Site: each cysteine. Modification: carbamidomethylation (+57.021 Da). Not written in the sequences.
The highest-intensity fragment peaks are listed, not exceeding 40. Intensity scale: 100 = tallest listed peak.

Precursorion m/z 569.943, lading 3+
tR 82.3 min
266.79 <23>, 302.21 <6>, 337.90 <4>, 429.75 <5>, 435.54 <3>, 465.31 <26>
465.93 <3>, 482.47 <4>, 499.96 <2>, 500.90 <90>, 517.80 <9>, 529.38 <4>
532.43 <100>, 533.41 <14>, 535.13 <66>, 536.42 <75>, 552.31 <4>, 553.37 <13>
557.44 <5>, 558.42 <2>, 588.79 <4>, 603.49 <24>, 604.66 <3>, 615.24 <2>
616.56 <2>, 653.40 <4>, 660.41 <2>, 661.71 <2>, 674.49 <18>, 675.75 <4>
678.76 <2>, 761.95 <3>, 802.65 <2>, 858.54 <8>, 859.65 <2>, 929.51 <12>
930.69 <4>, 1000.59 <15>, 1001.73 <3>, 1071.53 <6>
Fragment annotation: none
Shortlist: unassigned

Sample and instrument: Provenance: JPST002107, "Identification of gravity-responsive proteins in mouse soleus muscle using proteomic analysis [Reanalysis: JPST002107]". This sample is of Mus musculus origin. Digest: trypsin. Fragmentation was carried out by CID, with LTQ Orbitrap Elite as the instrument. MS2 resolution: low (0.5 m/z tolerance).